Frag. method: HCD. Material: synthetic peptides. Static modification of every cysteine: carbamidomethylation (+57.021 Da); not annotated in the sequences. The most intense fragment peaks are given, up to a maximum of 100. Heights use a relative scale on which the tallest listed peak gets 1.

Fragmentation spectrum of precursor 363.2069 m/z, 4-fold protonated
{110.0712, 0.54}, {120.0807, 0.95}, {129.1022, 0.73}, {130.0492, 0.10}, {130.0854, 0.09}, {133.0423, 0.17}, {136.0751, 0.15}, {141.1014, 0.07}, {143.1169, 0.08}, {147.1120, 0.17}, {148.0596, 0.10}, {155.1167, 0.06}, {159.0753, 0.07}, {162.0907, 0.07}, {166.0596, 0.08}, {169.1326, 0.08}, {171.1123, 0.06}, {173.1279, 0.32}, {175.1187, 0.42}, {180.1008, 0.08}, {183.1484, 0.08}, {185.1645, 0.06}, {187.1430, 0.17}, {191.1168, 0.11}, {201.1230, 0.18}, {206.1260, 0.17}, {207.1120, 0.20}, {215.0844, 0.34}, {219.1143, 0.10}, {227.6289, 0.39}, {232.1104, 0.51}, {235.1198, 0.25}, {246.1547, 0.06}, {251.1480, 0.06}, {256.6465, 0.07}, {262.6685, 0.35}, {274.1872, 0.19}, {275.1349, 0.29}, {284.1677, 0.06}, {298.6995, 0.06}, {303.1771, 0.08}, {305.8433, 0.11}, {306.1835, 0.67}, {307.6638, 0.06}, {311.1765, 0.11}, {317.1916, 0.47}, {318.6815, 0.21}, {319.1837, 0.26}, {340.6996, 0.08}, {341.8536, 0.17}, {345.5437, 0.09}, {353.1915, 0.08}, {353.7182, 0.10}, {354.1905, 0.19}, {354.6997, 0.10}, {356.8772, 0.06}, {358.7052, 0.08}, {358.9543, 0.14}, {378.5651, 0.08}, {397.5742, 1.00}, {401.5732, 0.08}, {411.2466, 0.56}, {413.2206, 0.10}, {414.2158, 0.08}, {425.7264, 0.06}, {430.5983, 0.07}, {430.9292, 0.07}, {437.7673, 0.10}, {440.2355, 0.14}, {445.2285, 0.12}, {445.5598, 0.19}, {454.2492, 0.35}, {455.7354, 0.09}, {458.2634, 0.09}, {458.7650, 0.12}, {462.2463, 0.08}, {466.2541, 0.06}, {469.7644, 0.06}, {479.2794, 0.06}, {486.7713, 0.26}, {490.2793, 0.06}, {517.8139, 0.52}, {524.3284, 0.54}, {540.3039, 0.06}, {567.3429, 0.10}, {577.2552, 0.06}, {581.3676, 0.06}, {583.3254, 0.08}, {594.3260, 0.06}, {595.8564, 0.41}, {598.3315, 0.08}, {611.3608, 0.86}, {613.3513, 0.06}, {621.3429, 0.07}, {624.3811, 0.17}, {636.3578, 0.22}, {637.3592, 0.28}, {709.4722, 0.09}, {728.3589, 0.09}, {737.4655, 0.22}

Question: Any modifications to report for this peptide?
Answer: No, nothing to report.

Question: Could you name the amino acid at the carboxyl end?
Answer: R (arginine).

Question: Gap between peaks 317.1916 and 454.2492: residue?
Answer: The gap amounts to 137.0576; the matching residue is histidine (H) at residue mass 137.0589.

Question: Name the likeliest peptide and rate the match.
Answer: CVGVTRPLLHAAR, very high, 99%

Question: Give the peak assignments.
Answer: y1 at 175.1187, y2 at 246.1547, y3 at 317.1916, y4 at 454.2492, y4++ at 227.6289, y5++ at 284.1677, y9++ at 517.8139, y9+++ at 345.5437, y10+++ at 378.5651, y11++ at 595.8564, y11+++ at 397.5742, y12+++ at 430.5983, y4-NH3++ at 219.1143, b11-NH3++ at 594.3260, a1 at 133.0423, a2 at 232.1104, parent-H2O++++ at 358.7052, parent-NH3++++ at 358.9543, imm H at 110.0712, y12+++ M+1 at 430.9292

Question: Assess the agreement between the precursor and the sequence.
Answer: Theoretical m/z 363.2081; mass error -3.4 ppm.

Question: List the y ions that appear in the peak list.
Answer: y1, y2, y3, y4, y5, y9, y10, y11 and y12.

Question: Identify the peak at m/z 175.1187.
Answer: The peak at m/z 175.1187 is assigned to y1, which represents the last residue (R), charge 1+.

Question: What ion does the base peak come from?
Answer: m/z 397.5742 corresponds to y11+++, i.e. the last 11 residues (GVTRPLLHAAR), charge 3+.